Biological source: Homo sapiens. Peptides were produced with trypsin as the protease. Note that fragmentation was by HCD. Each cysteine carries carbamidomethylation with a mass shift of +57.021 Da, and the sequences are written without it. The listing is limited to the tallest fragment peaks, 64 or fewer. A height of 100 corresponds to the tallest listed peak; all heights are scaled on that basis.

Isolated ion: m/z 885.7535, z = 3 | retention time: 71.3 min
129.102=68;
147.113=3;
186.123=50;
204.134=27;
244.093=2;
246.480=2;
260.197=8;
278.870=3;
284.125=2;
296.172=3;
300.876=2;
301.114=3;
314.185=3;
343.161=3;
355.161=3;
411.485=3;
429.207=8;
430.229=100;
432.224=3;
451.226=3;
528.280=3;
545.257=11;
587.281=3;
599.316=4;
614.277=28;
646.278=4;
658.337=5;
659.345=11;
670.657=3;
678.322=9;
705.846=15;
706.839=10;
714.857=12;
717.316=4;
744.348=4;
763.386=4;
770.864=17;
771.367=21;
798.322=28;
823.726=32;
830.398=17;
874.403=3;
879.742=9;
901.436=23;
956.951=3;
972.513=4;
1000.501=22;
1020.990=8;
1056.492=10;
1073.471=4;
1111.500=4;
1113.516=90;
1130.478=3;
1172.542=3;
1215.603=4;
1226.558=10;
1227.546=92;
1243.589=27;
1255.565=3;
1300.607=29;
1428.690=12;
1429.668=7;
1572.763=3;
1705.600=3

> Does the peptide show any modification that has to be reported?
No.

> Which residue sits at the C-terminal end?
K = lysine.

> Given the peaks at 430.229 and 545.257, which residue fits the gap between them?
They sit 115.028 apart, and that matches aspartate (D) (residue mass 115.027).

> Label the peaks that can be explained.
147.113 = y1, 204.134 = y2, 430.229 = y4, 545.257 = y5, 744.348 = y7, 1073.471 = y10, 1227.546 = y12, 614.277 = y12++, 678.322 = y13++, 706.839 = y14++, 770.864 = y16++, 646.278 = b6, 717.316 = b7, 830.398 = b8, 901.436 = b9, 451.226 = b9++, 1000.501 = b10, 1172.542 = b12, 1243.589 = b13, 1300.607 = b14, 1428.690 = b15, 714.857 = b15++, 763.386 = b16++, 1113.516 = b23++, 1226.558 = b25++, 129.102 = y1-H2O, 186.123 = y2-H2O, 705.846 = b15-H2O++, 972.513 = a10, 879.742 = p-H2O+++, 244.093 = internal QD, 284.125 = internal PEG, 301.114 = internal DGAG, 343.161 = internal AVDG, 355.161 = internal PGAE, 771.367 = y16++ isotope

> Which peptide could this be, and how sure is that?
1. GESRSEALAVDGAGKPGAEEAQDPEGK (prob. 99%)

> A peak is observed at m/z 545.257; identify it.
The ion y5 accounts for m/z 545.257: the last 5 residues (DPEGK), charge 1+.

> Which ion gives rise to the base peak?
The identity of the m/z 430.229 peak is y4: the last 4 residues (PEGK), charge 1+.

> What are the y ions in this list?
y1, y2, y4, y5, y7, y10, y12, y13, y14 and y16.